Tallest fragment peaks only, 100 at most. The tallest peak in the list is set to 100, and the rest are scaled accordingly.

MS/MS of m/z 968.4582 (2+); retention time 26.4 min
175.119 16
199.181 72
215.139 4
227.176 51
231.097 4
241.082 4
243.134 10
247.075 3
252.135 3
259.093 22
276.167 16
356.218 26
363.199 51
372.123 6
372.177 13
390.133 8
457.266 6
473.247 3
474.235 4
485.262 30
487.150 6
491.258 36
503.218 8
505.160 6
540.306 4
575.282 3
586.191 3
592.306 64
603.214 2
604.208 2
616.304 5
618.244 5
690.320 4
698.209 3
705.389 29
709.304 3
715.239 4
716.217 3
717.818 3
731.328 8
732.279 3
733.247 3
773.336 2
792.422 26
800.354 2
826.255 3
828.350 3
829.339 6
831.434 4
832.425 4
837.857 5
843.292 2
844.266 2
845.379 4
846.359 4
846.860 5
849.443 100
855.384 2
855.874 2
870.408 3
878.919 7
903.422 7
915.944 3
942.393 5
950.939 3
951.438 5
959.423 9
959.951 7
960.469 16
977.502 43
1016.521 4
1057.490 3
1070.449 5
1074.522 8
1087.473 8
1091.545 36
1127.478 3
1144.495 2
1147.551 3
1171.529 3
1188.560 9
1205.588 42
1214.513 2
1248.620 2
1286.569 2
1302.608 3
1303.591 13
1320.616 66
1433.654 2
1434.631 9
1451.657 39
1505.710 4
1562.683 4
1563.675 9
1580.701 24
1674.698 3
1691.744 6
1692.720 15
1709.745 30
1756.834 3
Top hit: IIEEMDNNQGSLTQSTR
Posterior probability: 0.99
Formula: C77H130N24O32S; Calculated monoisotopic mass: 1934.9004 Da; Intensity explained: 89%; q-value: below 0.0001; Protein match: Bifunctional purine biosynthesis protein PurH (purH, Q7N954)
Identified fragments: 175.119 y1; 199.181 a2; 215.139 int LT; 227.176 b2; 231.097 int EE-CO; 241.082 int EE-H2O; 243.134 int IE; 247.075 int MD; 259.093 int EE; 276.167 y2; 356.218 b3; 363.199 y3; 372.123 int EEM-H2O; 372.177 int IEE; 390.133 int EEM; 457.266 a4; 473.247 y4-H2O; 474.235 y4-NH3; 485.262 b4; 491.258 y4; 503.218 int IEEM; 505.160 int EEMD; 575.282 y5-NH3; 592.306 y5; 616.304 b5; 705.389 y6; 717.818 y13-NH3^2+; 731.328 b6; 792.422 y7; 828.350 b7-NH3; 831.434 y8-H2O; 832.425 y8-H2O isotope; 845.379 b7; 846.860 y15-NH3^2+; 849.443 y8; 942.393 b8-NH3; 959.423 b8; 959.951 parent-NH3^2+; 960.469 y9-NH3; 977.502 y9; 1070.449 b9-NH3; 1074.522 y10-NH3; 1087.473 b9; 1091.545 y10; 1127.478 b10-NH3; 1144.495 b10; 1188.560 y11-NH3; 1205.588 y11; 1302.608 y12-H2O; 1303.591 y12-NH3; 1320.616 y12; 1433.654 y13-H2O; 1434.631 y13-NH3; 1451.657 y13; 1562.683 y14-H2O; 1563.675 y14-NH3; 1580.701 y14; 1691.744 y15-H2O; 1692.720 y15-NH3; 1709.745 y15

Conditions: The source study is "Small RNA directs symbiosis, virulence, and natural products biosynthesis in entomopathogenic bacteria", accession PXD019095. Material from Photorhabdus laumondii was analysed. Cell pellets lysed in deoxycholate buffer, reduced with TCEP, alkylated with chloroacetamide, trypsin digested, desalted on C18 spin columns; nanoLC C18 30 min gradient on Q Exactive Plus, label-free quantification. The peptides come from proteins digested with trypsin.